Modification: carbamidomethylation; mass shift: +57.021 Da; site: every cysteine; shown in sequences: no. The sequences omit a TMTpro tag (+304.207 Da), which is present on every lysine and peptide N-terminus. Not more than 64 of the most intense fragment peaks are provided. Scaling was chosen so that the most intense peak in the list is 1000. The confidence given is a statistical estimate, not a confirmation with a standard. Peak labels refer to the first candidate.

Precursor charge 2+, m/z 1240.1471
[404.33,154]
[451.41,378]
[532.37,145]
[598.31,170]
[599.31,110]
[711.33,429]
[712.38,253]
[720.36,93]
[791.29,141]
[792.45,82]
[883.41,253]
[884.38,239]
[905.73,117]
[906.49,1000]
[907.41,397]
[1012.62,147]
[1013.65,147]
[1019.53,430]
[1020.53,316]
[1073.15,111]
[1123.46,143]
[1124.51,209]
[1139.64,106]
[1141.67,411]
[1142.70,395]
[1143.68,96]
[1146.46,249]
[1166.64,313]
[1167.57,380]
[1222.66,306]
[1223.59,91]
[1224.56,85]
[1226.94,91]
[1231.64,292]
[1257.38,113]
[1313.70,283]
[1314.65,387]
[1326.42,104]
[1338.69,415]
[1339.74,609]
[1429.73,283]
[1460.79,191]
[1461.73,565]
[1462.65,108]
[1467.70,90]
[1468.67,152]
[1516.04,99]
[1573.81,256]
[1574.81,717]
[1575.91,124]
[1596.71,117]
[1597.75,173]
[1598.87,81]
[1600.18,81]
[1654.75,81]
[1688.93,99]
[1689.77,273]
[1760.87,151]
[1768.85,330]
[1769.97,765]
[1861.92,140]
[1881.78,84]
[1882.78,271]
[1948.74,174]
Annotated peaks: 451.41 y1+, 598.31 y2+, 711.33 y3+, 883.41 y5+, 1012.62 y6+, 1141.67 y7+, 1313.70 y9+, 1460.79 y10+, 1573.81 y11+, 1688.93 y12+, 404.33 b1+, 532.37 b2+, 720.36 b4+, 906.49 b6+, 1019.53 b7+, 1166.64 b8+, 1338.69 b10+, 1467.70 b11+, 1596.71 b12+, 1768.85 b14+, 1881.78 b15+, 1124.51 y7-NH3+, 712.38 y3+ 13C, 907.41 b6+ 13C, 1020.53 b7+ 13C
Candidate peptides:
#1 VQSTADIFGDEEGDLFK - 0.99
Bonds covered: 13 of 16
Measured neutral mass: 2478.280 Da
Order not fixed by the main ion series: S3-T4, G9-D10, G13-D14

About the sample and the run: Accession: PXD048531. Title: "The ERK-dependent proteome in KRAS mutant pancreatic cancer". Taxonomy: Homo sapiens. Digestion: trypsin. The fragmentation method was CID, and the measurements were made on Orbitrap Fusion Lumos. The fragment scans are low resolution (about ±0.5 m/z).